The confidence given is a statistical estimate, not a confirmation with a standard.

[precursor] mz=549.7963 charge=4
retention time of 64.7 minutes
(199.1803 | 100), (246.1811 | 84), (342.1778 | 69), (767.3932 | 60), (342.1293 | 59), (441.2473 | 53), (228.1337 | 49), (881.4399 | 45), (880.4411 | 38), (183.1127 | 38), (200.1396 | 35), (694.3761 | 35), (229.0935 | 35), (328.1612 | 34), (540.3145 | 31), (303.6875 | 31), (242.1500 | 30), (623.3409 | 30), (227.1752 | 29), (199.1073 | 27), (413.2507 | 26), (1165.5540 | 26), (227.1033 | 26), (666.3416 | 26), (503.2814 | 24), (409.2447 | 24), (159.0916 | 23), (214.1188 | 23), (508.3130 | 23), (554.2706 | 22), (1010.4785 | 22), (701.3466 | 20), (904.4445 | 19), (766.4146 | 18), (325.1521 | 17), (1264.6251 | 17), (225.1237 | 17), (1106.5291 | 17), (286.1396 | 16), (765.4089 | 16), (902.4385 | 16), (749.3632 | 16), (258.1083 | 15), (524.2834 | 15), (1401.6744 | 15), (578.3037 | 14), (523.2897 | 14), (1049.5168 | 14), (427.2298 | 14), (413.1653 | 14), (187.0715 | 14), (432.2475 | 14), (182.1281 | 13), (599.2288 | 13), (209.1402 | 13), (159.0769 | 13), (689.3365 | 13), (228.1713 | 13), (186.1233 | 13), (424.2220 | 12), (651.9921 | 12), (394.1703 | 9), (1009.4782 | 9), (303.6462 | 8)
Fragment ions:
m/z 246.18: y2 +VK
m/z 432.25: y4 +GE
m/z 503.28: y5 +A
m/z 666.34: y6 +Y
m/z 767.39: y7 +T
m/z 904.44: y8 +H
m/z 1165.55: y10 +NF
m/z 1264.63: y11 +V
m/z 1401.67: y12 +H
m/z 701.35: y12(2+)
m/z 227.18: b2 +IL
m/z 228.17: y2-H2O
m/z 749.36: y13-NH3(2+)
m/z 199.18: a2
m/z 258.11: internal AGE
m/z 286.14: internal GEV
m/z 328.16: internal VNN
m/z 342.18: internal QVN
m/z 441.25: internal VNNL
Proposed peptides:
1. ILQVNNLHVNFHTYAGEVK (firm)
PTMs: none
Theoretical neutral mass: 2195.1487 Da
Matched intensity: 39%
Bonds covered: 10 of 18
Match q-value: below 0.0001
Protein's organism: Streptococcus mutans
Observed mass: 2195.156 Da
Residues whose order the peaks leave open: Q3-L7, N10-F11, G16-E17, V18-K19

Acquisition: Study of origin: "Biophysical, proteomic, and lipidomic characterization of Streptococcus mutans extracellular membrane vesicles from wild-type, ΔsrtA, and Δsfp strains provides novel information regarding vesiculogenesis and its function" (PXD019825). The sample was prepared from Streptococcus mutans serotype C. Conditions of this sample: material: cytoplasmic membrane; medium: Terleckyj defined medium; genotype: wild type. Proteolysis: trypsin. Instrument of acquisition: Q Exactive HF.